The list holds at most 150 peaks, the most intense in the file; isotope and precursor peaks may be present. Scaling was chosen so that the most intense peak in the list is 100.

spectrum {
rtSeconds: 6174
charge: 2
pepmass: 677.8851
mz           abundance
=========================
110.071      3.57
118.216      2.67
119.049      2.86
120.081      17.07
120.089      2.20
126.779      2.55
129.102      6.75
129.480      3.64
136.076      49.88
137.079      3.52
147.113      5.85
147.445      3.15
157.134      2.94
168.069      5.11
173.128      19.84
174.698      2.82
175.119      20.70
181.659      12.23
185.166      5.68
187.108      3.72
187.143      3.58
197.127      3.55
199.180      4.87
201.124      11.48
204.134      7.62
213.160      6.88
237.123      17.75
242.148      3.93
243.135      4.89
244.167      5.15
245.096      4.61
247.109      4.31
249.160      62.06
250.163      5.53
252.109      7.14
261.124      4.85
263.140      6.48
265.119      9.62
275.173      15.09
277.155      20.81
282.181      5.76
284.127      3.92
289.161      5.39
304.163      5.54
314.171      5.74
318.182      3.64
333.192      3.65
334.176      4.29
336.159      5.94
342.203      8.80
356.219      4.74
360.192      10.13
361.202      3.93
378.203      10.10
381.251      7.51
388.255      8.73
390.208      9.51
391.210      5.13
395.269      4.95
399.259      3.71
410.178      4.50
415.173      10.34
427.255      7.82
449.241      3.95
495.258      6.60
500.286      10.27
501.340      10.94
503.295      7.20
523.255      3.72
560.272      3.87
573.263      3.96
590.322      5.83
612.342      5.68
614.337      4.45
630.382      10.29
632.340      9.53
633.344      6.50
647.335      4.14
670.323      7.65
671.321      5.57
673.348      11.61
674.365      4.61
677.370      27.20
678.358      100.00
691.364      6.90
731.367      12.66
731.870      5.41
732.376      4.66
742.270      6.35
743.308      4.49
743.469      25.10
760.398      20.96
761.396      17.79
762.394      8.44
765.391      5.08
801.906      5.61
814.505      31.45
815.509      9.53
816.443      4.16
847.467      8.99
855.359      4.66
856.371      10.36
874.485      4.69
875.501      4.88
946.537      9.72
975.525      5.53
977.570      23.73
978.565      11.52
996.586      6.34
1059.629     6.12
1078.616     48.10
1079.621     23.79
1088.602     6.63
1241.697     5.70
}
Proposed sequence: LYTYALELIAGK - firm, 99%
Modifications: none
Calculated monoisotopic mass: 1353.7544 Da
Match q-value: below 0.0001
Protein match: Putative cytochrome P450 126 (cyp126, P9WPN9)
Location: 202-213
Organism: Mycobacterium tuberculosis
Measured neutral mass: 1353.756 Da
Order not shown by the fragments: L1-Y2
Identified fragments: a2 at 249.160; Y immonium at 136.076; y10 at 1078.616; y8 at 814.505; y7 at 743.469; y10 13C at 1079.621; y9 at 977.570; b2 at 277.155; y3 at 275.173; y9 13C at 978.565; y5 at 501.340; y6 at 630.382; b3-H2O at 360.192; b3 at 378.203; y8 13C at 815.509; y4 at 388.255; internal-ALEL at 427.255; y2 at 204.134; y1-H2O at 129.102; y1 at 147.113; internal-ALE at 314.171; y11-H2O++ at 612.342; a2 13C at 250.163; internal-LEL at 356.219; internal-TYAL at 449.241; y2-NH3 at 187.108; b4-H2O at 523.255; Y immonium 13C at 137.079
Looks chimeric with: NHYPDDIEATIQEITGGR/3 at m/z 676.99, with y1 at 175.119; b2 at 252.109; y3 at 289.161; y4 at 390.208; b3 at 415.173; y5 at 503.295; y6 at 632.340; y7 at 760.398; b7 at 855.359

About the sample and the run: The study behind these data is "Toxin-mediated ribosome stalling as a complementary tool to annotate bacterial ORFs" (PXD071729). The sample analysed here came from Mycobacterium tuberculosis H37Rv. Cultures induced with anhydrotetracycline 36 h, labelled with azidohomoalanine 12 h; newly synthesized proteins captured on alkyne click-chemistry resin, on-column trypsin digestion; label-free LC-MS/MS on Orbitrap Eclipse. enzyme=trypsin. Analysis was carried out on Orbitrap Eclipse.